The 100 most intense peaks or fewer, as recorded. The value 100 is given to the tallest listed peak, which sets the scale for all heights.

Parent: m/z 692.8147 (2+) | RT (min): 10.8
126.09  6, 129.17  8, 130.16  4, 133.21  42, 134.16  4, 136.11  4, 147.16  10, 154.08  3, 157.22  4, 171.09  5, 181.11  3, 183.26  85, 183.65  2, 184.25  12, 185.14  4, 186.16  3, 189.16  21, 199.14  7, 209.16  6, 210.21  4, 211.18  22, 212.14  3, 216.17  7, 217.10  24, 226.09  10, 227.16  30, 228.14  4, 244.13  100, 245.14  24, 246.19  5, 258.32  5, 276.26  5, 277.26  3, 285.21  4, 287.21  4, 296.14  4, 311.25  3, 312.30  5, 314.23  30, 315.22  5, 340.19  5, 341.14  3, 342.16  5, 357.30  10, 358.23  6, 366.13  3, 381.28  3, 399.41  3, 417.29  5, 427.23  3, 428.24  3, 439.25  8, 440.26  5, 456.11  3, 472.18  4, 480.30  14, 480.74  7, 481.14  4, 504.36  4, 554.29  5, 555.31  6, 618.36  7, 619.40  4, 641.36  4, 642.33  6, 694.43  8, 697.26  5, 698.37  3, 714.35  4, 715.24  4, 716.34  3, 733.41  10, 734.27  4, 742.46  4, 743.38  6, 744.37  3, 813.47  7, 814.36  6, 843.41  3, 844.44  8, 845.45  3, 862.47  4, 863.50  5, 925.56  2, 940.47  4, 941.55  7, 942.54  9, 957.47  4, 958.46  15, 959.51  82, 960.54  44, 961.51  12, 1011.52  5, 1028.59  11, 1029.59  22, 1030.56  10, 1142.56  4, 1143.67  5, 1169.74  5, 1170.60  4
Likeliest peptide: DQIANTTSDYEK
Match probability: 0.99
Modifications: none; Theoretical neutral mass: 1383.6154 Da; Error: -0.4 ppm; Matched intensity: 24%; Species: Apis mellifera
Fragment ions:
b2	244.13
b2-NH3	227.16
y9	1028.59
b3	357.30
y1	147.16
b2-H2O	226.09
y1-H2O	129.17
y3	439.25
a2	216.17
b8-H2O	813.47
b3-NH3	340.19
y4	554.29
y2	276.26
y9-NH3	1011.52
y5	641.36
imm Y	136.11
y8	957.47
y6	742.46
y8-NH3	940.47
y7	843.41

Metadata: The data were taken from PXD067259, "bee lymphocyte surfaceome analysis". This sample is of Apis mellifera origin. Experimental condition: material: hemocytes; extract: cell-surface tryptic shaving peptides. The enzyme used for digestion was trypsin. Fragmentation was carried out by HCD, with Orbitrap Exploris 240 as the instrument. Low-resolution MS/MS; allow 0.5 m/z on fragment masses.